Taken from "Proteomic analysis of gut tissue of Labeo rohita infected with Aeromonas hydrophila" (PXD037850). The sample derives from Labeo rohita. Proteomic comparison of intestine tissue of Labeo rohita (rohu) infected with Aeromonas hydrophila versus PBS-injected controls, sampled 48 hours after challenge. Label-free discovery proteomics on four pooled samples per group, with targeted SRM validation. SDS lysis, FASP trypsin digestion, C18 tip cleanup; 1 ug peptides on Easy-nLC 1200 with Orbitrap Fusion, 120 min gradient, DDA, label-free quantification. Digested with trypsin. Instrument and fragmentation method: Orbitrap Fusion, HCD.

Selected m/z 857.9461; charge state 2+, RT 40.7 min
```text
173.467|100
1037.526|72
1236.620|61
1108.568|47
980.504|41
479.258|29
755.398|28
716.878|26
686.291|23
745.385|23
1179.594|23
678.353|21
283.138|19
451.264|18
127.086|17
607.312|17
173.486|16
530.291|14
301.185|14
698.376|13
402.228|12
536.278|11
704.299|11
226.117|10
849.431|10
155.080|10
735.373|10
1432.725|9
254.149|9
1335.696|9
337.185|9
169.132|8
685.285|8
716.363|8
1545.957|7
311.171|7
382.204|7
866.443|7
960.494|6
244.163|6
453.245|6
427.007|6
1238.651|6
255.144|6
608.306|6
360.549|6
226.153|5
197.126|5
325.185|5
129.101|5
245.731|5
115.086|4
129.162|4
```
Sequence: GPAGPVGAAGPQGPAGATGPK
Probability: 99%
Mods: none
Chemical formula: C74H119N23O24
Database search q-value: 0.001
Neutral mass: 1713.878 Da
Residues whose order the peaks leave open: G1-P2, P11-Q12, P14-A15, G16-A17, P20-K21
Labelled peaks: a2 at 127.086, y1-H2O at 129.101, b2 at 155.080, internal PV-CO at 169.132, internal PV at 197.126, b3 at 226.117, y2-H2O at 226.153, y2 at 244.163, internal GPV at 254.149, a4 at 255.144, b4 at 283.138, y3 at 301.185, internal GPVG at 311.171, internal AGPV at 325.185, y4 at 402.228, a6 at 451.264, internal PVGAAG at 453.245, b6 at 479.258, y6 at 530.291, b7 at 536.278, b8 at 607.312, b9 at 678.353, y8 at 698.376, y17(2+) at 716.878, b10 at 735.373, y18(2+) at 745.385, y9 at 755.398, precursor-NH3(2+) at 849.431, y10-NH3 at 866.443, b12 at 960.494, y11 at 980.504, y12 at 1037.526, y13 at 1108.568, y14 at 1179.594, y15 at 1236.620, y16 at 1335.696, y17 at 1432.725